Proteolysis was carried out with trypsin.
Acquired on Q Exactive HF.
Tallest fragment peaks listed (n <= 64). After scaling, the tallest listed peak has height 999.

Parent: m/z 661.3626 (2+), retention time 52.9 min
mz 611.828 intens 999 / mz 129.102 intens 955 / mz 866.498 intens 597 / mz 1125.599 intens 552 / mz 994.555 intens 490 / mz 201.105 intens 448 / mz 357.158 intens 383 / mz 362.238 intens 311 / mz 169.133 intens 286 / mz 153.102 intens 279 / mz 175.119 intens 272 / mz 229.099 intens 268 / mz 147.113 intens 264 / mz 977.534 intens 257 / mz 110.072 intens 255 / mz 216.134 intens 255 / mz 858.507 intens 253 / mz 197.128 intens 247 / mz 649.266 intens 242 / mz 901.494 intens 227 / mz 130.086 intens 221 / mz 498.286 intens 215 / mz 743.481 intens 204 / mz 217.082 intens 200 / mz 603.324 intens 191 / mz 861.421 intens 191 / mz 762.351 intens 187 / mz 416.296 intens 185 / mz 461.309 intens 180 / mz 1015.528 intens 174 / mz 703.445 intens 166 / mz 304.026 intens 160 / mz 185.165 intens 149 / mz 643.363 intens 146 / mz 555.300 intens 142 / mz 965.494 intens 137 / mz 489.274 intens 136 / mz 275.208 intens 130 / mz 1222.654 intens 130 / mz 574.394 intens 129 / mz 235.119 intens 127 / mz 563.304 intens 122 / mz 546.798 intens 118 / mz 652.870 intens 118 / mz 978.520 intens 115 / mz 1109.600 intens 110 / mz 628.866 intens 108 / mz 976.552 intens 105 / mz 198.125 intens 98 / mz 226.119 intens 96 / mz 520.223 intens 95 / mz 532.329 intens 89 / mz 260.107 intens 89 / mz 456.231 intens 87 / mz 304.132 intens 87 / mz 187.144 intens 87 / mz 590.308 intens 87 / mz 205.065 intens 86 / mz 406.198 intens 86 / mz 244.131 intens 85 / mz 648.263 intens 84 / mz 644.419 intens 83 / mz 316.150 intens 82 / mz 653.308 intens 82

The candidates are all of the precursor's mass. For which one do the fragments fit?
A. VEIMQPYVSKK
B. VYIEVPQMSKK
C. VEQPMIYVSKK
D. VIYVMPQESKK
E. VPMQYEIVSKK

Result: E, VPMQYEIVSKK. Matches among the b and y ions: 7 for A, 5 for B, 7 for C, 5 for D and 15 for E.

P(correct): 0.99
Matched peaks: y1-H2O = 129.102, y1-NH3 = 130.086, y1 = 147.113, a2 = 169.133, b2 = 197.128, internal SK-H2O = 198.125, internal PM-CO = 201.105, internal SK = 216.134, internal PM = 229.099, internal MQ = 260.107, y2 = 275.208, internal PMQ = 357.158, y3 = 362.238, internal YEI = 406.198, b4 = 456.231, y4 = 461.309, y8-NH3^2+ = 489.274, internal PMQY = 520.223, y9^2+ = 563.304, y5 = 574.394, y10-NH3^2+ = 603.324, y10^2+ = 611.828, internal PMQYE = 649.266, y6 = 703.445, internal PMQYEI = 762.351, b7 = 861.421, y7 = 866.498, y8-H2O = 976.552, y8-NH3 = 977.534, y8 = 994.555, y9 = 1125.599, y10 = 1222.654
Another precursor seems to contribute: VLNHDVIDKLR/2 at m/z 661.38, with y1 = 175.119, y3 = 416.296, y6 = 743.481, y7 = 858.507, y9 = 1109.600